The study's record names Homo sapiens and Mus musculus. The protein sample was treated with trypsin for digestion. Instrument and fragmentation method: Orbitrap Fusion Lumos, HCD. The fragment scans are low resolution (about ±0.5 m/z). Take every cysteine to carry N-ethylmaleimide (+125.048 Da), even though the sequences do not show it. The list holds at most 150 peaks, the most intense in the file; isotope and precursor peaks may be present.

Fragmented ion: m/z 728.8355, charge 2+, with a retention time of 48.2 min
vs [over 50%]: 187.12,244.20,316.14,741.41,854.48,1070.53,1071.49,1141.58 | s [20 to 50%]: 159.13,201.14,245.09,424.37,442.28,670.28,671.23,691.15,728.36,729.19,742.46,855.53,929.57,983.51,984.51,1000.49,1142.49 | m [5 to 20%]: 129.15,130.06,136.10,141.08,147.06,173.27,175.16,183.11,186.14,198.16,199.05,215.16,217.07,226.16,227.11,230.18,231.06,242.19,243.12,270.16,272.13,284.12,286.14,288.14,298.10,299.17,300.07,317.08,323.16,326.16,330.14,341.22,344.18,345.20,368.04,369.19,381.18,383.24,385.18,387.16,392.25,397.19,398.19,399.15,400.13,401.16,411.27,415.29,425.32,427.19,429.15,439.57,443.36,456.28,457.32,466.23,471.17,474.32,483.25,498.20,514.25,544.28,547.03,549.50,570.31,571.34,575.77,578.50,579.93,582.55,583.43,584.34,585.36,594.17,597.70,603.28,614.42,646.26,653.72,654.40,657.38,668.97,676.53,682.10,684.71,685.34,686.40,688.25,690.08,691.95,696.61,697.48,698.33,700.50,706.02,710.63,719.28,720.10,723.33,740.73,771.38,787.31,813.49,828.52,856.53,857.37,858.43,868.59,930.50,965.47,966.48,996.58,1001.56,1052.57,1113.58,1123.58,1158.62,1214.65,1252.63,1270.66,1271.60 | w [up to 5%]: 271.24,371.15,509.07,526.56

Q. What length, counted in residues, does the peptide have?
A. 13 residues in total.

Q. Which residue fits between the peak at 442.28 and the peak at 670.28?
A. The match is cysteine (C) with N-ethylmaleimide: gap 228.00, residue mass 228.06.

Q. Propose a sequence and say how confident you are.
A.
1. ADEASELACPTPK (very strong, 99%)

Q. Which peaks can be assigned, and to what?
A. 129.15 (y1-H2O), 147.06 (y1), 159.13 (a2), 187.12 (b2), 226.16 (y2-H2O), 244.20 (y2), 288.14 (a3), 298.10 (b3-H2O), 316.14 (b3), 345.20 (y3), 369.19 (b4-H2O), 387.16 (b4), 442.28 (y4), 443.36 (y4 isotope), 456.28 (b5-H2O), 474.32 (b5), 603.28 (b6), 670.28 (y5), 671.23 (y5 isotope), 698.33 (b7-H2O), 723.33 (y6-H2O), 741.41 (y6), 742.46 (y6 isotope), 787.31 (b8), 854.48 (y7), 855.53 (y7 isotope), 965.47 (y8-H2O), 983.51 (y8), 984.51 (y8 isotope), 1052.57 (y9-H2O), 1070.53 (y9), 1071.49 (y9 isotope), 1123.58 (y10-H2O), 1141.58 (y10), 1142.49 (y10 isotope), 1252.63 (y11-H2O), 1270.66 (y11)